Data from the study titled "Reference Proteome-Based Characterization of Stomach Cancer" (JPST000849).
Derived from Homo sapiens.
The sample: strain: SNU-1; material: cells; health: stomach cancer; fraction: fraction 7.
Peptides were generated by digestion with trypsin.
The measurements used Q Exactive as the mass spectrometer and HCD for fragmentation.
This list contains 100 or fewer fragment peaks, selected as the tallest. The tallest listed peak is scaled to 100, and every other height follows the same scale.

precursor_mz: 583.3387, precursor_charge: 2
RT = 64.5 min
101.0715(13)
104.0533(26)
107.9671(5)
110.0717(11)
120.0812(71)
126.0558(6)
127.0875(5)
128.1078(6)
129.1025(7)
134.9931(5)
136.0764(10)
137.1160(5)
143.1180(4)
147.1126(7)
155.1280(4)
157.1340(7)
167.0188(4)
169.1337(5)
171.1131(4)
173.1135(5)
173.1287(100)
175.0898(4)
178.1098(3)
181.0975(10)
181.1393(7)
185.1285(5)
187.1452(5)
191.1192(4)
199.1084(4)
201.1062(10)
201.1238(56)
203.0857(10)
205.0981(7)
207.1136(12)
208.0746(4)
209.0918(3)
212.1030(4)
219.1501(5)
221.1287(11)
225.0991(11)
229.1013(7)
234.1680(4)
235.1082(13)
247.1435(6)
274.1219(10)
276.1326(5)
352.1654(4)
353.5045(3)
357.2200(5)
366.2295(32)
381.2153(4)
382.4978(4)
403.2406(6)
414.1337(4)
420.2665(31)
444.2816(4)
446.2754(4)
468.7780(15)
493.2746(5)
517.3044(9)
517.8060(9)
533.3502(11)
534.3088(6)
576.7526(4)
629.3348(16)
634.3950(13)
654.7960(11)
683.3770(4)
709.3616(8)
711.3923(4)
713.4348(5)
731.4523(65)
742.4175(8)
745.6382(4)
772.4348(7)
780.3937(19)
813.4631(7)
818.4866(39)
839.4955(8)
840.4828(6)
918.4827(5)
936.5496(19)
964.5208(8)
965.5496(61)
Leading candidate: TVFSPTLPAAR[Label:13C(6)]
Est. probability: 0.99
Chemical formula: C47[13C]6H86N14O15
Error: +2.6 ppm
Matched intensity: 56%
Bonds covered: 7 of 10
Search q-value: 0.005
Species: Homo sapiens
Observed mass: 1164.663 Da
Fragment matches: 173.13 (a2), 120.08 (immonium F), 731.45 (y7), 965.55 (y9), 201.12 (b2), 818.49 (y8), 366.23 (y7^2+), 420.27 (y4), 235.11 (internal FS), 634.40 (y6), 207.11 (internal FS-CO), 533.35 (y5), 181.10 (internal PT-H2O), 181.14 (y1), 403.24 (y4-NH3), 247.14 (internal VF), 219.15 (internal VF-CO), 357.22 (y7-H2O^2+), 713.43 (y7-H2O), 234.17 (y2-H2O), 171.11 (internal PT-CO), 199.11 (internal PT)